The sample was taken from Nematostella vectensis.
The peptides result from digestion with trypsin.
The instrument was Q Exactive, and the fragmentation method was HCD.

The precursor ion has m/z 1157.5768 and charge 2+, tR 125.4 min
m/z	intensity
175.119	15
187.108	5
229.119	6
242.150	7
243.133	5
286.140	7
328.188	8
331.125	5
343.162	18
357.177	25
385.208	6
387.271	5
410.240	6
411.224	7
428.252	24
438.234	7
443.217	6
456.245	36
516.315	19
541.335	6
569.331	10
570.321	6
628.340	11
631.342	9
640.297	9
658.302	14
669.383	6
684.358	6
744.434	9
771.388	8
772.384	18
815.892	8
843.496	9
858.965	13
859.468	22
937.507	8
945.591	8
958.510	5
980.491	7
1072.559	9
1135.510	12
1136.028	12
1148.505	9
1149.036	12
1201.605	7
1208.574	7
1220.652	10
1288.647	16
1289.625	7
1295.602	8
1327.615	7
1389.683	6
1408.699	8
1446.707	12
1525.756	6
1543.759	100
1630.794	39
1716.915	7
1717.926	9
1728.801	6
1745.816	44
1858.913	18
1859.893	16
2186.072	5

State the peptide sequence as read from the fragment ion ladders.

The neutral mass calculated from the precursor m/z 1157.5768 and charge 2+ is 2313.139 Da.

y series, reading in from the C-terminus, initial value water plus a proton (19.018):
y1 175.119: +156.101 = R
y3 387.271: +212.152 = possibly L/I + V
y4 516.315: +129.044 = E
y5 631.342: +115.027 = D
y6 744.434: +113.092 = L/I
y7 843.496: +99.062 = V
y8 958.510: +115.014 = D
y9 1072.559: +114.049 = N
y10 1201.605: +129.046 = E
y11 1288.647: +87.042 = S
y12 1389.683: +101.036 = T
y13 1446.707: +57.024 = G
y14 1543.759: +97.052 = P
y15 1630.794: +87.035 = S
y16 1745.816: +115.022 = D
y17 1858.913: +113.097 = L/I
Delta mass, final y ion to intact peptide (MH+): 455.23 = an open gap

b ions in order from the N-terminus, measured from a proton (1.007):
b? 242.150: +241.143 = possibly L/I + Q
b? 357.177: +115.027 = D
b? 456.245: +99.068 = V
b? 569.331: +113.086 = L/I
b? 684.358: +115.027 = D
b? 771.388: +87.030 = S

Sequence with mass gaps: <241.143>DVLDSPGTSENDVLDE<212.152>R. Mass does not tell L from I, so L stands for either.

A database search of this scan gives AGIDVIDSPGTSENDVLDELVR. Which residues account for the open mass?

AGI weighs 241.143, for the gap of 241.143.
LV weighs 212.152, for the gap of 212.152.
Total: 2313.134 Da calculated, 2313.139 Da from the precursor.

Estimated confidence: confident
Fragment annotation: {"175.119": "y1", "229.119": "int. ID", "242.150": "b3", "243.133": "int. EL", "286.140": "int. GID", "328.188": "int. IDV", "331.125": "int. SEN", "343.162": "int. SPGT", "357.177": "b4", "385.208": "int. GIDV", "387.271": "y3", "428.252": "a5", "438.234": "b5-H2O", "443.217": "int. DVID", "456.245": "b5", "516.315": "y4", "541.335": "a6", "569.331": "b6", "631.342": "y5", "684.358": "b7", "744.434": "y6", "771.388": "b8", "772.384": "y14^2", "815.892": "y15^2", "843.496": "y7", "958.510": "y8", "1072.559": "y9", "1201.605": "y10", "1288.647": "y11", "1389.683": "y12", "1446.707": "y13", "1525.756": "y14-H2O", "1543.759": "y14", "1630.794": "y15", "1728.801": "y16-NH3", "1745.816": "y16", "1858.913": "y17", "2186.072": "y20"}